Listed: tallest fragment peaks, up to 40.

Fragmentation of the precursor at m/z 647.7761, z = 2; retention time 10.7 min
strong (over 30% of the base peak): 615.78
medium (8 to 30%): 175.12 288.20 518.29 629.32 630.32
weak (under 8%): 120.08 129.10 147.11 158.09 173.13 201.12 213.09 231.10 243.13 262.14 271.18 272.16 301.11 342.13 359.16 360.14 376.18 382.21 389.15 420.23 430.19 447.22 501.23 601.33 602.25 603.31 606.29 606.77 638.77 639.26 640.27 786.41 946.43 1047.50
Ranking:
1. C[+57.0215]STC[+57.0215]GQPITDR (probable, 90%)
Mods: carbamidomethylation on C1 and carbamidomethylation on C4 | Formula: C49H83N17O20S2 | Theoretical neutral mass: 1293.5442 Da | Precursor error: -5.0 ppm | Share of listed intensity explained: 13% | Backbone bonds with an ion: 5 of 10 | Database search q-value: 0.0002
Ion assignments: 158.09 [y1-NH3], 175.12 [y1], 601.33 [y5], 638.77 [precursor-H2O^2], 639.26 [precursor-NH3^2], 786.41 [y7], 946.43 [y8], 1047.50 [y9]

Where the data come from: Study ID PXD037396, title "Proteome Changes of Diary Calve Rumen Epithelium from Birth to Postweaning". Organism: Bos taurus. Recorded for this sample: strain: Holstein; material: rumen epithelium. Proteins were cut into peptides with trypsin. Instrument: Q Exactive HF; fragmentation: HCD.